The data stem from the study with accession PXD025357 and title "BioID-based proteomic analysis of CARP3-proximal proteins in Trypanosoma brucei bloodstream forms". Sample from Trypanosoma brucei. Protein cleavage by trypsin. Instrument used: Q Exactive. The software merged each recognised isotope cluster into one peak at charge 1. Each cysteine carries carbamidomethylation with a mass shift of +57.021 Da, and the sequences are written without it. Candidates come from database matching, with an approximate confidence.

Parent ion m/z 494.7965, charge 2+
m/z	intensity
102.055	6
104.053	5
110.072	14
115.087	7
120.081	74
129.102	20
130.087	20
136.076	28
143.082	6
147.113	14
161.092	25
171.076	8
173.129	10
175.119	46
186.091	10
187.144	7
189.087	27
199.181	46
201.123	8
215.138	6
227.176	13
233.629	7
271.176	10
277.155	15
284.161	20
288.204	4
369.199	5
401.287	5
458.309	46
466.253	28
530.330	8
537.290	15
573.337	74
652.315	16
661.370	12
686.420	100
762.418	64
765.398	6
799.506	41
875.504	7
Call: LLTMELLR, probability 99%
Mods: none
Formula: C44H81N11O12S
Bond coverage: 7 of 7
Order taken from the database: none
Ion assignments: y1 175.119 | y2 288.204 | y3 401.287 | y4 530.330 | y5 661.370 | y6 762.418 | y7 875.504 | b2 227.176 | y2-NH3 271.176 | a2 199.181 | Imm-E 102.055 | Imm-M 104.053